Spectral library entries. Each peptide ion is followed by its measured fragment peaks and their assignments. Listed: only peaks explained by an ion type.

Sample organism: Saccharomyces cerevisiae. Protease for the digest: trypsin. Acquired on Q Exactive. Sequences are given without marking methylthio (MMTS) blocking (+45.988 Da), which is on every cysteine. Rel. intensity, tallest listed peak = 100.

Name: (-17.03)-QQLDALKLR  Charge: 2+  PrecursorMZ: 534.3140
86.097  33 <immonium L/I>; 101.071  22 <immonium Q>; 175.118  100 <y1>;
240.097  18 <b2>; 416.297  93 <y3>; 525.304  7 <precursor-H2O++>;
529.381  92 <y4>; 539.243  21 <b5>
Probability: 0.98

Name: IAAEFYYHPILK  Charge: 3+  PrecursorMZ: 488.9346
102.055  34 <immonium E>; 110.071  39 <immonium H>; 120.081  100 <immonium F>;
129.102  82 <y1-H2O>; 130.086  41 <y1-NH3>; 136.075  66 <immonium Y>;
147.112  72 <y1>; 157.133  51 <a2>; 185.128  26 <b2>;
260.196  29 <y2>; 272.125  14 <int(AAE)>; 470.334  73 <y4>;
607.390  18 <y5>; 770.456  29 <y6>; 933.513  29 <y7>;
1080.594  20 <y8>
Probability: 0.99